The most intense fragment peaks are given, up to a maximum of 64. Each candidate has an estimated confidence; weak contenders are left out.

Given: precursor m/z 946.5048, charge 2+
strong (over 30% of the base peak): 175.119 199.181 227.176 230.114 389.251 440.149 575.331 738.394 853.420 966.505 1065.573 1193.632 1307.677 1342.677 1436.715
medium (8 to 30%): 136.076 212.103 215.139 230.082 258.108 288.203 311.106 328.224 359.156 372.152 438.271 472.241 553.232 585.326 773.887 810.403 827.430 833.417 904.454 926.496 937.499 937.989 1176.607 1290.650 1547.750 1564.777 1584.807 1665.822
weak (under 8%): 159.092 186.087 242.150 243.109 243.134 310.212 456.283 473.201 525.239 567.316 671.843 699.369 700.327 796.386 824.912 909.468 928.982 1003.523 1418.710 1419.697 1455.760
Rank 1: LLTQENQVLDYWTLR
Confidence: fairly high, 90%
Mods: none
Elemental formula: C86H134N22O26
Precursor mass error: +5.9 ppm
Matched intensity: 79%
Bonds covered: 13 of 14
Residues whose order the peaks leave open: none
Fragment annotation:
175.12	y1
288.20	y2
389.25	y3
575.33	y4
738.39	y5
853.42	y6
966.51	y7
1065.57	y8
1193.63	y9
1307.68	y10
1436.72	y11
1564.78	y12
1665.82	y13
833.42	y13^2
227.18	b2
328.22	b3
456.28	b4
585.33	b5
699.37	b6
827.43	b7
926.50	b8
1176.61	y9-NH3
1290.65	y10-NH3
1418.71	y11-H2O
1419.70	y11-NH3
1547.75	y12-NH3
773.89	y12-H2O^2
310.21	b3-H2O
438.27	b4-H2O
567.32	b5-H2O
810.40	b7-NH3
909.47	b8-NH3
199.18	a2
937.50	parent-H2O^2
937.99	parent-NH3^2
212.10	int TQ-H2O
215.14	int LT
230.11	int TQ
243.11	int NQ
258.11	int QE
359.16	int TQE
372.15	int QEN
472.24	int LTQE
473.20	int TQEN
136.08	imm Y
159.09	imm W

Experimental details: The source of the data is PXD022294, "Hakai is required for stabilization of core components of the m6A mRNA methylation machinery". The sample analysed here came from Drosophila melanogaster. Recorded for this sample: strain: S2R+; material: cells; genotype: control knockdown (lacZ dsRNA). The proteins were cleaved with trypsin. The fragmentation method was HCD, and the measurements were made on Q Exactive Plus.